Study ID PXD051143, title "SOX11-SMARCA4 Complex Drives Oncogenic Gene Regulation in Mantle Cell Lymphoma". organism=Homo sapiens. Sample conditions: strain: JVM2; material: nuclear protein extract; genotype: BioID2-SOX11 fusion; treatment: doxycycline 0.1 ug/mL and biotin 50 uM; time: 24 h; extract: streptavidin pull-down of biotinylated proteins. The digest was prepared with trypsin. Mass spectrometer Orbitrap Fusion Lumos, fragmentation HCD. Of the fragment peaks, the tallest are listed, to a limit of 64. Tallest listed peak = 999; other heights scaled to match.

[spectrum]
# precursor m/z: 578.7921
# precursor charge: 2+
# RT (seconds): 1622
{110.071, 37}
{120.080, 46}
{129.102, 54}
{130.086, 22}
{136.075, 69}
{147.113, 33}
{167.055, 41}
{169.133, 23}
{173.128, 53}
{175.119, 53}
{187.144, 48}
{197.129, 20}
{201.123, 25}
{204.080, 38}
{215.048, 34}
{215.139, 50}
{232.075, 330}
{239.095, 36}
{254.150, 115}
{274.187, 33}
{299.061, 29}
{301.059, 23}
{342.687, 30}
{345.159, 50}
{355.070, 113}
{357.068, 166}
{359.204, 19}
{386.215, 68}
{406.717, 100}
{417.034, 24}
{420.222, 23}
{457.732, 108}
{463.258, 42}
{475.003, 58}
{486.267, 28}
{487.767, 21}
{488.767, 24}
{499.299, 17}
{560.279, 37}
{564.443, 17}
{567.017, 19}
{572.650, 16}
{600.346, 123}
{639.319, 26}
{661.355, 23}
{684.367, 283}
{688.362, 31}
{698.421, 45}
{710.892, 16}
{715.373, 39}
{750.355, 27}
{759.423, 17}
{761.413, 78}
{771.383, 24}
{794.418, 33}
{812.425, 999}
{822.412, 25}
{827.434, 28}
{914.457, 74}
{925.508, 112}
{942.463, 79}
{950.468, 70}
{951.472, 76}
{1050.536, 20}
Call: AC(cam)IPDTIPNR
Probability: 99%
Also possible: none close
Modified residues: carbamidomethylation on C2; Molecular formula: C48H81N15O16S; Calculated mass: 1155.5706 Da; Intensity explained: 48%; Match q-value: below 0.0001; Measured neutral mass: 1155.570 Da
Fragment assignments:
175.119	y1
187.144	TI-CO internal
197.129	TI-H2O internal
204.080	a2
215.139	TI internal
232.075	b2
345.159	b3
386.215	y3
406.717	y7 2+
463.258	y8 2+
499.299	y4
600.346	y5
715.373	y6
794.418	y7-H2O
812.425	y7
925.508	y8